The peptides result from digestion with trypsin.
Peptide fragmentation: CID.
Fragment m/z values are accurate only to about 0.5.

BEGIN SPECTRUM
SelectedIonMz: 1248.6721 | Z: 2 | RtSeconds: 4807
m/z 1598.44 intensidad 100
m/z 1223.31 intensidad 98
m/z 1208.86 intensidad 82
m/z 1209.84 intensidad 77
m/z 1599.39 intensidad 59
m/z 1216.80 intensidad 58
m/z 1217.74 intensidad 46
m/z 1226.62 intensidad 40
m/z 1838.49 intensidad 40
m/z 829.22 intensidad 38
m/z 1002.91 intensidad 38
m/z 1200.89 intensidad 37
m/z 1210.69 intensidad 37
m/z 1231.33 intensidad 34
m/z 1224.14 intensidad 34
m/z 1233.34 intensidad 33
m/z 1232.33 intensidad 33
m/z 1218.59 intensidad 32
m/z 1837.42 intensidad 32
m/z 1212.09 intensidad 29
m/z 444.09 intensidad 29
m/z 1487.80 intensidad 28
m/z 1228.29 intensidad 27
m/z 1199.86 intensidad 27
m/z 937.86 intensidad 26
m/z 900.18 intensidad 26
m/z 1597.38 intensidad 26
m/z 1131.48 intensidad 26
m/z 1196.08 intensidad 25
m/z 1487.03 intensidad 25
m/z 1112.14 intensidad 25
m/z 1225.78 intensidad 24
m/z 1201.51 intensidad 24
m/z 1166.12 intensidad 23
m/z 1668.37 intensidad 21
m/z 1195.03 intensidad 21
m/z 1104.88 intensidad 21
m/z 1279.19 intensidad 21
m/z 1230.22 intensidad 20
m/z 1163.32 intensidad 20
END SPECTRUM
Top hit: VATSSVDPAAPLSEQTISQALALAR
Confidence: tentative
Neutral mass: 2495.330 Da
Marked peaks:
- y8, 829.22